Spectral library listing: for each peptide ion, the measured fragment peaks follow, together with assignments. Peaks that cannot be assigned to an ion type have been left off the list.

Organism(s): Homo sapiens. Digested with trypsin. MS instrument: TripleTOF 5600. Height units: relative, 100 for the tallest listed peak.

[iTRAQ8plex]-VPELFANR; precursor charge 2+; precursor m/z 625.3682
x=158.091 y=6.8 y1-17
x=175.121 y=12.2 y1
x=272.138 y=2.3 y2-17
x=305.213 y=15.7 tag ion
x=340.187 y=4.8 internal-PEL
x=376.286 y=9.7 a1
x=404.280 y=47.3 b1
x=487.258 y=2.1 internal-PELF
x=507.271 y=2.6 y4
x=620.348 y=10.8 y5
x=846.451 y=64.2 y7
x=1249.734 y=100.0 parent
Estimated confidence: fairly confident

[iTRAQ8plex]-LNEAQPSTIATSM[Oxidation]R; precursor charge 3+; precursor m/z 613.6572
x=158.089 y=50.0 y1-17
x=175.116 y=62.1 y1
x=418.294 y=81.1 b1
x=446.233 y=18.6 y4-64
x=510.231 y=37.6 y4
x=532.339 y=51.6 b2
x=581.268 y=49.7 y5
x=630.355 y=26.8 y6-64
x=661.378 y=100.0 b3
x=694.347 y=37.3 y6
x=732.420 y=56.6 b4
x=795.383 y=31.4 y7
x=860.463 y=56.3 b5
x=915.482 y=56.3 y9-64
x=979.485 y=43.5 y9
x=1127.619 y=12.4 b8-18
Estimated confidence: confident

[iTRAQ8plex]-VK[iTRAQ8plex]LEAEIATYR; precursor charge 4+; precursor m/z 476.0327
x=136.075 y=45.3 immonium Y
x=158.092 y=11.2 y1-17
x=173.091 y=10.1 internal-AT
x=175.118 y=38.5 y1
x=201.087 y=22.3 internal-EA
x=305.210 y=43.7 tag ion
x=321.154 y=13.5 y2-17
x=338.182 y=13.1 y2
x=376.287 y=9.1 a1
x=404.279 y=50.7 b1
x=439.235 y=35.7 y3
x=492.262 y=12.2 y4-18
x=510.268 y=100.0 y4
x=575.373 y=12.1 b5^2
x=623.357 y=56.1 y5
x=639.894 y=23.2 b6^2
x=752.387 y=21.2 y6
x=808.591 y=8.9 a2
x=823.423 y=12.7 y7
x=836.569 y=70.5 b2
x=952.482 y=7.1 y8
x=1078.704 y=47.2 b4
Estimated confidence: fairly confident

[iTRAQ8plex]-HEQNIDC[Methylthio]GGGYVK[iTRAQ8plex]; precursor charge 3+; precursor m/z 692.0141
x=136.077 y=26.0 immonium Y
x=286.157 y=15.1 b2^2
x=407.213 y=48.4 b4^2
x=414.275 y=33.5 a1
x=442.276 y=48.4 b1
x=451.318 y=100.0 y1
x=512.760 y=18.6 b6-17^2
x=521.266 y=29.8 b6^2
x=571.325 y=22.4 b2
x=681.297 y=14.9 b10^2
x=699.374 y=24.4 b3
x=926.486 y=11.2 b5
x=1033.497 y=11.2 y7
x=1041.537 y=7.7 b6
x=1148.520 y=14.9 y8
x=1361.604 y=7.4 b10
Estimated confidence: confident

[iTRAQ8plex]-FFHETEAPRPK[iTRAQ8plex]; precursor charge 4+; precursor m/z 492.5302
x=110.072 y=100.0 immonium H
x=111.074 y=9.0 immonium H isotope
x=305.212 y=33.2 tag ion
x=424.278 y=18.1 a1
x=451.317 y=65.4 y1
x=452.277 y=55.7 b1
x=548.368 y=14.1 y2
x=551.836 y=5.8 y7^2
x=571.356 y=13.0 a2
x=599.346 y=30.4 b2
x=983.580 y=28.3 y6-18
x=1231.709 y=10.4 y8
Estimated confidence: confident